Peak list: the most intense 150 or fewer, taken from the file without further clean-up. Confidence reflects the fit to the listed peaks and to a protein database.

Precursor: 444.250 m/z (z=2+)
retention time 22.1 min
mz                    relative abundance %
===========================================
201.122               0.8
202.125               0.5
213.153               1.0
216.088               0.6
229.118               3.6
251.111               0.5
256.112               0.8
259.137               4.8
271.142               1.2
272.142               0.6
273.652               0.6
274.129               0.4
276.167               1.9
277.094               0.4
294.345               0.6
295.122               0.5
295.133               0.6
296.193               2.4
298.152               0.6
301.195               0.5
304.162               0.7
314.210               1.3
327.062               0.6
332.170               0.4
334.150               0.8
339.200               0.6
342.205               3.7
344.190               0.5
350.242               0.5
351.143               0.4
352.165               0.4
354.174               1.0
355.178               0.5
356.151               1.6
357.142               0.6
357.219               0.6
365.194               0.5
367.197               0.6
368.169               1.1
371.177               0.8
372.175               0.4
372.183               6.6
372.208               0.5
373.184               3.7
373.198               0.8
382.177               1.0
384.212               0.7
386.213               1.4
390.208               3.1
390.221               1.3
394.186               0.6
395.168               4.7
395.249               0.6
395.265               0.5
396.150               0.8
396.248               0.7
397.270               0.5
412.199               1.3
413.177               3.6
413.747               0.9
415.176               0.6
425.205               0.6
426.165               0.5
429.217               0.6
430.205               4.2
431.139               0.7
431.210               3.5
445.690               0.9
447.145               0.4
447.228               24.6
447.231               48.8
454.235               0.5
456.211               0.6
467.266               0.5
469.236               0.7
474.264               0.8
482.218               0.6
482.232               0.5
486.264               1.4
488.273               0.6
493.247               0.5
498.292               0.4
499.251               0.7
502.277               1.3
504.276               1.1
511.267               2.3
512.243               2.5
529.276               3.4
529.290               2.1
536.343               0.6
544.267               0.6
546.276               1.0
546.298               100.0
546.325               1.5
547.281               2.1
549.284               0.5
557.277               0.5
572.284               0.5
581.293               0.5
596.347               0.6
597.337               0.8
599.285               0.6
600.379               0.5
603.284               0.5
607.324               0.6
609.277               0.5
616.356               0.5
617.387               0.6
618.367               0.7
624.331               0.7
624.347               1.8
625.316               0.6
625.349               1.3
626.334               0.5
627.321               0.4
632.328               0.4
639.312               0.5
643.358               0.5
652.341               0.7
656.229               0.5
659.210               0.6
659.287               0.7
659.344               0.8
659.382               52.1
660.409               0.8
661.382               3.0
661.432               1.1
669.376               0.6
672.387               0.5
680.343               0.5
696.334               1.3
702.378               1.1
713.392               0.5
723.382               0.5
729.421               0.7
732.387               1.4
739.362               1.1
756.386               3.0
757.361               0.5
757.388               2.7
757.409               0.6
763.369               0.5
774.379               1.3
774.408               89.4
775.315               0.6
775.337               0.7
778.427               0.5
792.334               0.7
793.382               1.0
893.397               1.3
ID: IDIVGNTR (prob. 99%)
Modifications: none
Elemental formula: C37H66N12O13
Calculated mass: 886.4872 Da
Matched intensity: 68%
Backbone bonds with an ion: 6 of 7
Taxon: Caulobacter vibrioides
Precursor neutral mass: 886.485 Da
Order not fixed by the main ion series: T7-R8
Fragment ions:
546.30: y5
774.41: y7
659.38: y6
447.23: y4
259.14: y2-NH3
430.21: y4-NH3
342.21: b3
229.12: b2
529.28: y5-NH3
390.21: y3
276.17: y2
314.21: a3
271.14: VGN internal
201.12: a2
429.22: y4-H2O
273.65: y5^2
498.29: b5

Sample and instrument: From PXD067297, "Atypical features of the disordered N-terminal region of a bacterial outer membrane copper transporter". Organism: Caulobacter vibrioides NA1000. Enzymatic digestion was performed using trypsin. Measured on timsTOF Pro.